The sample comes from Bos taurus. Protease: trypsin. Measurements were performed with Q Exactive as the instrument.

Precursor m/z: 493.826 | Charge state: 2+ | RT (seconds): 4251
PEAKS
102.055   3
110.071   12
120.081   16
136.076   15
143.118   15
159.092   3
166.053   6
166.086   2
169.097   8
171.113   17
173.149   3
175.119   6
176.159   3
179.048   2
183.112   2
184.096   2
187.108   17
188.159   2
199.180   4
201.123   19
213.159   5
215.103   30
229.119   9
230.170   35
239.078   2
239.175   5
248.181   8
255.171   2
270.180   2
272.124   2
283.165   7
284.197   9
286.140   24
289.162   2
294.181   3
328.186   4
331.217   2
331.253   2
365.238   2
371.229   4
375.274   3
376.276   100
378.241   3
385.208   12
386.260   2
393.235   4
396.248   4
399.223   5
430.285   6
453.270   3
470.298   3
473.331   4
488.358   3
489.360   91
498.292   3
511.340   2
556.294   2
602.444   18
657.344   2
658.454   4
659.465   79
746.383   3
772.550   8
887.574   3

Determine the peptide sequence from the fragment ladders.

Precursor (2+) at m/z 493.826: neutral mass 985.637 Da.

y series, C-terminal end first, starting from the mass of water plus a proton (19.018):
y1 376.276: +357.258 = K(+229.16)
y2 489.360: +113.084 = L/I
y3 602.444: +113.084 = L/I
y4 659.465: +57.021 = G
y5 772.550: +113.085 = L/I
y6 887.574: +115.024 = D
Gap from the last y ion to MH+: 99.07 = V

b ions read from the N-terminal end; the starting point is a proton (1.007):
b2 215.103: +214.096 = a mass that would fit D + V
b3 328.186: +113.083 = L/I
b4 385.208: +57.022 = G
b5 498.292: +113.084 = L/I
Step from the final b ion to the whole peptide (MH+ - H2O): 470.34 = a mass that would fit K(+229.16) + L/I

This spectrum was matched to VDIGLIK[TMT6plex], which has a computed mass of 985.637 Da. Note that the steps do not separate L from I.

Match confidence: almost certain, 99%
Ion assignments: 143.118 int(IG-CO), 171.113 int(IG), 187.108 a2, 201.123 int(DI-CO), 215.103 b2, 229.119 int(DI), 230.170 whole tag, 284.197 int(IGL), 286.140 int(DIG), 328.186 b3, 376.276 y1, 385.208 b4, 399.223 int(DIGL), 470.298 a5, 489.360 y2, 498.292 b5, 602.444 y3, 659.465 y4, 772.550 y5, 887.574 y6